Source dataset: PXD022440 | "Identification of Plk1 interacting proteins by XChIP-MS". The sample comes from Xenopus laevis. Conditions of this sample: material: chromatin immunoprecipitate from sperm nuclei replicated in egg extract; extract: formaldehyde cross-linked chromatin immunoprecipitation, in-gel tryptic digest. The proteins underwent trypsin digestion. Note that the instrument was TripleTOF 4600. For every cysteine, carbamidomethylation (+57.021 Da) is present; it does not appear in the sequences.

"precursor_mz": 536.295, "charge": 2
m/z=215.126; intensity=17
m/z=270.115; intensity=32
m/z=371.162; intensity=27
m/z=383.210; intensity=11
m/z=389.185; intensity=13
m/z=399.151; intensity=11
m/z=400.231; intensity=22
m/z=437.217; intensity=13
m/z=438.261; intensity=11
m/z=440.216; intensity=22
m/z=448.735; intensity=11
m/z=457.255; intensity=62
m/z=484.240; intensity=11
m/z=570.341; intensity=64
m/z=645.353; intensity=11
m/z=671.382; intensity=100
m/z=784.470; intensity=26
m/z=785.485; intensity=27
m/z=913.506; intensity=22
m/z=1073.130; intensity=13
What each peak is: 400.231 (y3) | 457.255 (y4) | 570.341 (y5) | 671.382 (y6) | 784.470 (y7) | 913.506 (y8) | 383.210 (y3-NH3) | 440.216 (y4-NH3) | 484.240 (b5-H2O)
Leading candidate: ASELTLGPQR [99%]
Mods: none
Calculated monoisotopic mass: 1070.5720 Da
Matched intensity: 65%
Bond coverage: 6 of 9
Neutral mass: 1070.575 Da
Order taken from the database: A1-S2, P8-R10